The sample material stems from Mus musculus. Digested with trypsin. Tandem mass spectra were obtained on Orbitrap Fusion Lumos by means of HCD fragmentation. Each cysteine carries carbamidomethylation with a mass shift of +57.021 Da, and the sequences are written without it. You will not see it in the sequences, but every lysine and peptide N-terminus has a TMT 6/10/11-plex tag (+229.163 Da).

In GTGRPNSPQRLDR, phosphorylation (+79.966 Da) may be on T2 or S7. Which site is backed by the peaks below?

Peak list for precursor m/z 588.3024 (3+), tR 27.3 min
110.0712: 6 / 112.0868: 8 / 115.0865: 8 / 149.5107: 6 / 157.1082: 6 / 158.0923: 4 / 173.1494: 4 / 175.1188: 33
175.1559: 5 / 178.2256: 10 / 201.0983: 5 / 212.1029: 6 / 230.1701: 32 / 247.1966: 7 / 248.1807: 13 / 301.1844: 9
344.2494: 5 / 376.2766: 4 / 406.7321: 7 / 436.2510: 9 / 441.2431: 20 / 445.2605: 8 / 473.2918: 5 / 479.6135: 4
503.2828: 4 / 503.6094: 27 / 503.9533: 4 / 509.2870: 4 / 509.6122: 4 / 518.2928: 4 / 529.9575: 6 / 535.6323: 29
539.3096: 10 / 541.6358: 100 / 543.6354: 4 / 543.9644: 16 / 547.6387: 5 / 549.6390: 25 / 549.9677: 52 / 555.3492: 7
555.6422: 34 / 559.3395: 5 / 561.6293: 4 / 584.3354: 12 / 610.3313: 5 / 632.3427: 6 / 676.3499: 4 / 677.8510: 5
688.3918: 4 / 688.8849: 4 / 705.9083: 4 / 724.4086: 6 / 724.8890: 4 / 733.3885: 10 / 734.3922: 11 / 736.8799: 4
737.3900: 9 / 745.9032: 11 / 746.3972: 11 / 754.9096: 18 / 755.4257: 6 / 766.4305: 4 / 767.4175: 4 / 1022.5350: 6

Localized to S7: GTGRPNS[Phospho]PQRLDR. There is a fit between b(4)++ at 301.1844, b(6)++ at 406.7321 and b(3)+ at 445.2605 and S7, and none between b(4)++ at 301.1844, b(6)++ at 406.7321 and b(3)+ at 445.2605 and T2.

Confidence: secure
Fragment ions: 175.12 y(1)+ | 445.26 b(3)+ | 301.18 b(4)++ | 406.73 b(6)++ | 157.11 y(1)-H2O+ | 158.09 y(1)-NH3+ | 766.43 y(6)-H2O+ | 767.42 y(6)-NH3+ | 584.34 b(4)-NH3+ | 441.24 b(7)-H3PO4++ | 688.39 b(11)-H3PO4++ | 745.90 b(12)-H3PO4++ | 555.64 p-H3PO4+++ | 610.33 int PQRLD | 112.09 imm R-NH3 | 230.17 whole tag